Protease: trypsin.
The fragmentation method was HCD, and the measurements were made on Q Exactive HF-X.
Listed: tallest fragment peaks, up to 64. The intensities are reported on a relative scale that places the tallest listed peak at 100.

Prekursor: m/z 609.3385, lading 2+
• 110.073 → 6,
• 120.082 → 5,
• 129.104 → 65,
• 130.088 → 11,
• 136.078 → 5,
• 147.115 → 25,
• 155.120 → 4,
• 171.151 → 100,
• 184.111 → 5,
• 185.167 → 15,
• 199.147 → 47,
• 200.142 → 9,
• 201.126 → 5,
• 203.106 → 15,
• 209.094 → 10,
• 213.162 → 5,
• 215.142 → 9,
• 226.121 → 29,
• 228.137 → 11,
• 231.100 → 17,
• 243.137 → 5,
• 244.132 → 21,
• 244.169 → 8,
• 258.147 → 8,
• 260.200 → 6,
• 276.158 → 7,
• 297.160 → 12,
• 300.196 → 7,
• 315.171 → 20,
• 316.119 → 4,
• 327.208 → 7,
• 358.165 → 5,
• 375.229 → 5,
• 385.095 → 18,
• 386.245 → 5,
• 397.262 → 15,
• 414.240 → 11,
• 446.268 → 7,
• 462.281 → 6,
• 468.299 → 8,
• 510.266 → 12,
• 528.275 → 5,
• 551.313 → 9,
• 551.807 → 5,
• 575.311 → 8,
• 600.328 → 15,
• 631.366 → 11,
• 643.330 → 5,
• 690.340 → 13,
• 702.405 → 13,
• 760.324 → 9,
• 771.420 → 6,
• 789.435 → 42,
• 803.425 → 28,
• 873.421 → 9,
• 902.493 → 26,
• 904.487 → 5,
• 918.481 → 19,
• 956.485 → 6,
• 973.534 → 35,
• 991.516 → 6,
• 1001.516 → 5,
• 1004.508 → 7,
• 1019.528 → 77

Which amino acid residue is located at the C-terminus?
K, that is, lysine.

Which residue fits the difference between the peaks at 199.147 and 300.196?
The gap is 101.049, which matches threonine (T), residue mass 101.048.

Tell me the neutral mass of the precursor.
That works out to 1216.662 Da: (m/z − 1.00728) × 2.

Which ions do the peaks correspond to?
147.115 (y1 +K) | 260.200 (y2 +L) | 397.262 (y3 +H) | 468.299 (y4 +A) | 631.366 (y5 +Y) | 702.405 (y6 +A) | 789.435 (y7 +S) | 918.481 (y8 +E) | 1019.528 (y9 +T) | 510.266 (y9^2+) | 199.147 (b2 +VV) | 300.196 (b3 +T) | 129.104 (y1-H2O) | 130.088 (y1-NH3) | 771.420 (y7-H2O) | 1001.516 (y9-H2O) | 171.151 (a2) | 600.328 (parent-H2O^2+) | 201.126 (internal VT) | 203.106 (internal TE-CO) | 231.100 (internal TE) | 110.073 (H immonium) | 136.078 (Y immonium)

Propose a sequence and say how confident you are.
VVTESAYAHLK (almost certain)

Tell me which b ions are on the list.
b2 and b3.

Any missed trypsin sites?
Missed sites: 0.